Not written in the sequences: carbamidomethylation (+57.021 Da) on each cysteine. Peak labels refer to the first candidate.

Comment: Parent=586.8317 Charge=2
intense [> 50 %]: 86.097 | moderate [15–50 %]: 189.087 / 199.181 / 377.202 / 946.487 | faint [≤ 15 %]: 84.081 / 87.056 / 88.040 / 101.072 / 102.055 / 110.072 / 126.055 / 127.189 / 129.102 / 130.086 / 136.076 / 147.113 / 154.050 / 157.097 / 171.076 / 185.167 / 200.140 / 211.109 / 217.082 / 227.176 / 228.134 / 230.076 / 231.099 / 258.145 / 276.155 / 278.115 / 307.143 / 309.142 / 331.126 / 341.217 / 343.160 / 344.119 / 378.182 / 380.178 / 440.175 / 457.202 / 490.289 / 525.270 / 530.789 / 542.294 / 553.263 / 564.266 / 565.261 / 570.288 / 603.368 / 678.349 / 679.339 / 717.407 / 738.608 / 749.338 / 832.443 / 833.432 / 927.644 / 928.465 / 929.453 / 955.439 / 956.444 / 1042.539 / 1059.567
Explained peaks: y1 +K (147.11), y2 +E (276.16), y3 +T (377.20), y4 +I (490.29), y5 +L (603.37), y6 +N (717.41), y7 +D (832.44), y8 +N (946.49), y9 +L (1059.57), b2 +IL (227.18), b3 +N (341.22), b5 +DN (570.29), y1-H2O (129.10), y1-NH3 (130.09), y2-H2O (258.15), y8-H2O (928.47), y8-NH3 (929.45), y9-NH3 (1042.54), b5-NH3 (553.26), a2 (199.18), a5 (542.29), int. LN-CO (200.14), int. LN (228.13), int. ND (230.08), int. TE (231.10), int. LND (343.16), int. NDN (344.12), int. LNDN (457.20), imm(K-NH3) (84.08), imm(L/I) (86.10), imm(N) (87.06), imm(D) (88.04), imm(E) (102.06)
Best hit: ILNDNLITEK
Match probability: 99%
Runners-up: none
Monoisotopic mass: 1171.6449 Da
Precursor mass error: +3.4 ppm
Share of listed intensity explained: 77%
Bonds covered: 9 of 9
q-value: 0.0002
Protein match: ABC transporter, substrate-binding protein, family 3 (ANACAC_00134, B0M9G6)
Neutral mass: 1171.649 Da
Order not fixed by the main ion series: none

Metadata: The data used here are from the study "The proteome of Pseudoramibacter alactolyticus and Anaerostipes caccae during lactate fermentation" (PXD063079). Species listed for the study: Anaerostipes caccae and Pseudoramibacter alactolyticus. Sample conditions: material: cells; time: mid-exponential phase. Protease used: trypsin. The spectra come from Q Exactive, and fragmentation was by HCD.